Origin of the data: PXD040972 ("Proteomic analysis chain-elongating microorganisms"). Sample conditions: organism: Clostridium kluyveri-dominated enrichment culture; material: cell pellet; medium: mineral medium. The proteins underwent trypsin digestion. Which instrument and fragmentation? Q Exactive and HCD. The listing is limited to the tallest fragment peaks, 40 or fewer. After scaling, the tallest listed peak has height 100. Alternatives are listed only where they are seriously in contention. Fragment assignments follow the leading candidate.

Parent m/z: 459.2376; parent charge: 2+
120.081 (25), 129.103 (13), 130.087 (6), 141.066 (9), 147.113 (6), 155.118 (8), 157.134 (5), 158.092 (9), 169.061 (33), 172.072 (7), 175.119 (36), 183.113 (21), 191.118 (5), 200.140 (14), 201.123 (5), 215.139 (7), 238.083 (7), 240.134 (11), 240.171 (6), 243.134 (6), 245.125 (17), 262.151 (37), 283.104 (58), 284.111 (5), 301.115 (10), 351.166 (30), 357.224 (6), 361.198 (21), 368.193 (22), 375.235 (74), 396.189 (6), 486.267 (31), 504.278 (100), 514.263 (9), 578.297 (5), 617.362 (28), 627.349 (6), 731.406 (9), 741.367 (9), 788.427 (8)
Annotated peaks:
175.12 y_1+ +R
262.15 y_2+ +S
375.24 y_3+ +L
504.28 y_4+ +E
731.41 y_6+ +QV
788.43 y_7+ +G
158.09 y_1-NH3+
245.13 y_2-NH3+
357.22 y_3-H2O+
486.27 y_4-H2O+
169.06 b_2-H2O+
396.19 b_4-H2O+
183.11 int LS-H2O
201.12 int LS
215.14 int EL-CO
243.13 int EL
Sequences that fit:
1. EGQVELSR (99%)
Molecular formula: C37H64N12O15
Matched intensity: 55%
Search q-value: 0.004
Observed mass: 916.461 Da
Order taken from the database: Q3-V4